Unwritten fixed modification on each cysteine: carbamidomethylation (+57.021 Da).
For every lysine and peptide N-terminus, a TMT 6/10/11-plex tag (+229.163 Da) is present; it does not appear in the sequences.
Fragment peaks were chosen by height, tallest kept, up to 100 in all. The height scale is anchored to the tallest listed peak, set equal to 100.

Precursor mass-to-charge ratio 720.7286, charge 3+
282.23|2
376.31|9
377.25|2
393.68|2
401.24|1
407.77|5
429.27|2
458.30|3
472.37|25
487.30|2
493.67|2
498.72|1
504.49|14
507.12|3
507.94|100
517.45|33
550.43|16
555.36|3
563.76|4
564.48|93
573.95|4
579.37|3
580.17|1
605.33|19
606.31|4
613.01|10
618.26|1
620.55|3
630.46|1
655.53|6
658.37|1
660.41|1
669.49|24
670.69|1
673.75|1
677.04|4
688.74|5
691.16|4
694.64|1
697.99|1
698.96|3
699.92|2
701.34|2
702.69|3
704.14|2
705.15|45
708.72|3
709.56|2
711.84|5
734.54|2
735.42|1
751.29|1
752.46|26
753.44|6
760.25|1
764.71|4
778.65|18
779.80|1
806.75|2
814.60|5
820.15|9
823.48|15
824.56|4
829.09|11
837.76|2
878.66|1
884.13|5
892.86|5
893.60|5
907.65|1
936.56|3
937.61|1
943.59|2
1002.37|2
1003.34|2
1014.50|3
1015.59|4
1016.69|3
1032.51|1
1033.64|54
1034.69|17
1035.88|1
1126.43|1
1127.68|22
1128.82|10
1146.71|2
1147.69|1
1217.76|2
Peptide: CMVGHEALPLAFTQK
Chance of being right: 99%
Modifications: only the fixed ones | Precursor error: +0.1 ppm | Share of listed intensity explained: 80% | Bond coverage: 10 of 14 | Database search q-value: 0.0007 | Observed mass: 2159.164 Da | Specificity: one end was not made by the enzyme | Residues the ladder does not order: C1-H5
Matched peaks:
m/z 376.31: y1
m/z 377.25: y1 isotope
m/z 407.77: b5^2+
m/z 472.37: b6^2+
m/z 504.49: y2
m/z 507.94: b7^2+
m/z 517.45: y7^2+
m/z 555.36: b8-H2O^2+
m/z 564.48: b8^2+
m/z 573.95: y8^2+
m/z 605.33: y3
m/z 606.31: y3 isotope
m/z 613.01: b9^2+
m/z 669.49: b10^2+
m/z 705.15: b11^2+
m/z 752.46: y4
m/z 753.44: y4 isotope
m/z 778.65: b12^2+
m/z 820.15: b13-H2O^2+
m/z 823.48: y5
m/z 824.56: y5 isotope
m/z 829.09: b13^2+
m/z 936.56: y6
m/z 937.61: y6 isotope
m/z 1014.50: b7
m/z 1015.59: y7-H2O
m/z 1016.69: y7-H2O isotope
m/z 1033.64: y7
m/z 1034.69: y7 isotope
m/z 1127.68: b8
m/z 1128.82: b8 isotope

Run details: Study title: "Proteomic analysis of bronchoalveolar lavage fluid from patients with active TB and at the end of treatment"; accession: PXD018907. This one is from Homo sapiens. Recorded for this sample: material: bronchoalveolar lavage fluid supernatant; mixed groups: active TB pretreatment and end of treatment in one TMT set; extract: albumin and IgG depleted, C18 StageTip fractionated peptides; fraction: fraction 8. The digest was prepared with trypsin. Spectra were acquired by CID fragmentation; the instrument was Orbitrap Fusion Lumos. MS2 resolution: low (0.5 m/z tolerance).